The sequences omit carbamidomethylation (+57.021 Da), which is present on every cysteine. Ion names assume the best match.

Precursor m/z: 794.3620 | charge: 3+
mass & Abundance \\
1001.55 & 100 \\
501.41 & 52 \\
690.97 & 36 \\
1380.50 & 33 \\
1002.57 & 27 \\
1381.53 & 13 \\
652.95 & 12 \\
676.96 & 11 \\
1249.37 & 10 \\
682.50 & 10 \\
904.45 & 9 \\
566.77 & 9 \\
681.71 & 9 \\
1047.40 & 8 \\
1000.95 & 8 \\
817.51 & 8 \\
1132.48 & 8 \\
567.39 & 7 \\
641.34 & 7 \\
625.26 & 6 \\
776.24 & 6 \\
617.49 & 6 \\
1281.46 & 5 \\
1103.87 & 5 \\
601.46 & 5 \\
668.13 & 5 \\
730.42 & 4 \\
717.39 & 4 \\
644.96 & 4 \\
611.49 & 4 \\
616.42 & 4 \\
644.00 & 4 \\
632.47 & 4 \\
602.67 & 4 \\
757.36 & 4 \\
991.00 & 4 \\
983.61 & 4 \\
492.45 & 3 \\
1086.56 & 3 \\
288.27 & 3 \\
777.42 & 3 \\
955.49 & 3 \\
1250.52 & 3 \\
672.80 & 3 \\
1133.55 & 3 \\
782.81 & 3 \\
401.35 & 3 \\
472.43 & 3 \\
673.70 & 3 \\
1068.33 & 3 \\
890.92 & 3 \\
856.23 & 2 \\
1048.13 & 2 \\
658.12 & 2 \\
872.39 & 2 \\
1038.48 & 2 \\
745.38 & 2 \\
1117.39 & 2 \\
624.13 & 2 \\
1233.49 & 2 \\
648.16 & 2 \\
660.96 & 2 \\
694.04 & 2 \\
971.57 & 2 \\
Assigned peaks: {"288.27": "y2", "401.35": "y3", "472.43": "y4", "601.46": "y5", "730.42": "y6", "904.45": "y8", "1001.55": "y9", "501.41": "y9++", "566.77": "y10++", "757.36": "b7", "856.23": "b8", "971.57": "b9", "1086.56": "b10", "1249.37": "b11", "1380.50": "b12", "690.97": "b12++", "782.81": "b14++", "890.92": "b16++", "955.49": "b17++", "1047.40": "b19++", "681.71": "b12-H2O++", "1002.57": "y9 isotope", "1250.52": "b11 isotope", "1381.53": "b12 isotope"}
Proposed peptides:
1) VFHSGNDVDDYMPSSEEAILR (confident, 99%)
PTMs: none
Chemical formula: C102H153N27O37S
Calculated monoisotopic mass: 2380.0641 Da
Mass error: +0.0 ppm
Stretches of unproven order: V1-D7, L20-R21

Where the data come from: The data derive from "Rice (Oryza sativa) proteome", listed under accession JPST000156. The biological material was derived from Oryza sativa. Recorded for this sample: material: undifferentiated cultured cells; extract: tryptic digest. Digest: trypsin. For these measurements the instrument was LTQ Orbitrap. Fragment tolerance: 0.5 m/z.